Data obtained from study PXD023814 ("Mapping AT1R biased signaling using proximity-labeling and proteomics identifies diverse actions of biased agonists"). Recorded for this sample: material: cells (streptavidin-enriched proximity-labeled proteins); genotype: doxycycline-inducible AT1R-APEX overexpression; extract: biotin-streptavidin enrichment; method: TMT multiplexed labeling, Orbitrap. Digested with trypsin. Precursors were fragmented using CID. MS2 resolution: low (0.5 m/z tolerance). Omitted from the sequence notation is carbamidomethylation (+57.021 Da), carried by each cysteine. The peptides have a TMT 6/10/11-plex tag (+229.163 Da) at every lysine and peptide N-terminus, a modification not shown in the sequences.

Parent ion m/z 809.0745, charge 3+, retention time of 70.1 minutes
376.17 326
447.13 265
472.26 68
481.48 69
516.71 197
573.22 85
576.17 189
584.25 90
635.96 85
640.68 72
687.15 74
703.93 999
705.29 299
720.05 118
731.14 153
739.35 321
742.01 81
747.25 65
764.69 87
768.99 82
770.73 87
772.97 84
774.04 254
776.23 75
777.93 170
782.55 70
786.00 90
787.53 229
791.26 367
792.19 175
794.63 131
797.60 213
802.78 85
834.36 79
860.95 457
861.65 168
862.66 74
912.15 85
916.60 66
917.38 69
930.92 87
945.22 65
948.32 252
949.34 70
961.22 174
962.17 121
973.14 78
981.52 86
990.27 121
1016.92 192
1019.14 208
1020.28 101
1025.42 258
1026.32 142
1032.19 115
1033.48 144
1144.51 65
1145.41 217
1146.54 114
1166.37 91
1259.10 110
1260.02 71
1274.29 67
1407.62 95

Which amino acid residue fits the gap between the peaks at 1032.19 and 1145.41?
The observed gap, 113.22, agrees with the residue mass of leucine or isoleucine (L/I), 113.08.

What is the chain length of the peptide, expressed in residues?
18 residues.

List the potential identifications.
AGDTCQVALNFANEEEAK [confident, 99%]

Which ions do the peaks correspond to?
703.93 b11++ | 860.95 b14++ | 376.17 y1 | 739.35 b12++ | 705.29 y4 | 447.13 y2 | 1025.42 b17++ or y16-H2O++ | 948.32 y6 | 1145.41 b9 | 516.71 b8++ | 576.17 y3 | 961.22 b7 | 990.27 b16++ | 962.17 b7 iso1 | 1032.19 b8 | 1146.54 b9 iso1 | 1166.37 y8 | 573.22 b9++ | 834.36 y5 | 687.15 y4-H2O | 640.68 y9++ | 782.55 y12++ | 949.34 y6 iso1 | 917.38 y14-H2O++

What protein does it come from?
Actin nucleation-promoting factor WASL (WASL, O00401), residues 111 to 128.

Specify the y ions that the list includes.
y1, y2, y3, y4, y5, y6, y8, y9 and y12.

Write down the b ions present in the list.
b7, b8, b9, b11, b12, b14 and b16.

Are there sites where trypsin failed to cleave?
There are none.